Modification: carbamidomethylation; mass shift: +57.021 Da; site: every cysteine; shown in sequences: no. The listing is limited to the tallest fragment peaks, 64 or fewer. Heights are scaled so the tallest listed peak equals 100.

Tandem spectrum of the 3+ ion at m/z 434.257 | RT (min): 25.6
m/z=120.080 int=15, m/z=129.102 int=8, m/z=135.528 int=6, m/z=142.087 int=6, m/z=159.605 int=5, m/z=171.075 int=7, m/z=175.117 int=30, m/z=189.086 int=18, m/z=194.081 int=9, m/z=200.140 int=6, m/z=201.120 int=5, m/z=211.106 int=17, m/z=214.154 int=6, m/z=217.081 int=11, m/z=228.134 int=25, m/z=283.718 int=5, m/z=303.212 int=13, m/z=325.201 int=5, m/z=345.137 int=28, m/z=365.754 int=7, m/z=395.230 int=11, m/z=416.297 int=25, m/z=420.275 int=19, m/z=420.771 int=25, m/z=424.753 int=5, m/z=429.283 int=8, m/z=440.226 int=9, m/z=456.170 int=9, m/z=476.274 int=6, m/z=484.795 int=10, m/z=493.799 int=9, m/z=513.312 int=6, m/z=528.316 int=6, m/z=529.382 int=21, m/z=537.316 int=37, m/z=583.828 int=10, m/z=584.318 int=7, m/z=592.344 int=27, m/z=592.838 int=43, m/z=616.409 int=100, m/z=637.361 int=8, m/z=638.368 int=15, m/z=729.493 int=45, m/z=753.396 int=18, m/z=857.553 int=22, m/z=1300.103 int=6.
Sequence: VQSEQISIIKR (99%)
Modified residues: none
Elemental formula: C56H101N17O18
Calculated monoisotopic mass: 1299.7510 Da
Matched intensity: 75%
Protein's organism: Caenorhabditis elegans
Measured neutral mass: 1299.749 Da
Order not fixed by the main ion series: V1-Q2
Annotated peaks:
m/z=120.080 int=15 id=?, m/z=129.102 int=8 id=?, m/z=135.528 int=6 id=?, m/z=142.087 int=6 id=?, m/z=159.605 int=5 id=?, m/z=171.075 int=7 id=?, m/z=175.117 int=30 id=y1, m/z=189.086 int=18 id=internal SE-CO, m/z=194.081 int=9 id=?, m/z=200.140 int=6 id=a2, m/z=201.120 int=5 id=internal IS, m/z=211.106 int=17 id=b2-NH3, m/z=214.154 int=6 id=?, m/z=217.081 int=11 id=internal SE, m/z=228.134 int=25 id=b2, m/z=283.718 int=5 id=?, m/z=303.212 int=13 id=y2, m/z=325.201 int=5 id=?, m/z=345.137 int=28 id=internal QSE, m/z=365.754 int=7 id=?, m/z=395.230 int=11 id=?, m/z=416.297 int=25 id=y3, m/z=420.275 int=19 id=y7-H2O^2, m/z=420.771 int=25 id=y7-NH3^2, m/z=424.753 int=5 id=?, m/z=429.283 int=8 id=y7^2, m/z=440.226 int=9 id=?, m/z=456.170 int=9 id=?, m/z=476.274 int=6 id=?, m/z=484.795 int=10 id=y8-H2O^2, m/z=493.799 int=9 id=y8^2, m/z=513.312 int=6 id=?, m/z=528.316 int=6 id=y9-H2O^2, m/z=529.382 int=21 id=y4, m/z=537.316 int=37 id=y9^2, m/z=583.828 int=10 id=?, m/z=584.318 int=7 id=?, m/z=592.344 int=27 id=y10-H2O^2, m/z=592.838 int=43 id=y10-NH3^2, m/z=616.409 int=100 id=y5, m/z=637.361 int=8 id=?, m/z=638.368 int=15 id=?, m/z=729.493 int=45 id=y6, m/z=753.396 int=18 id=?, m/z=857.553 int=22 id=y7, m/z=1300.103 int=6 id=?.

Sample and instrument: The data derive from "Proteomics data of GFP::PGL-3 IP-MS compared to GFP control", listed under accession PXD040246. Source organism: Caenorhabditis elegans. Sample details: material: embryos; treatment: heat stress (26 °C); extract: GFP-Trap immunoprecipitation. For digestion, trypsin was used. Fragmentation: HCD; instrument: Orbitrap Exploris 480.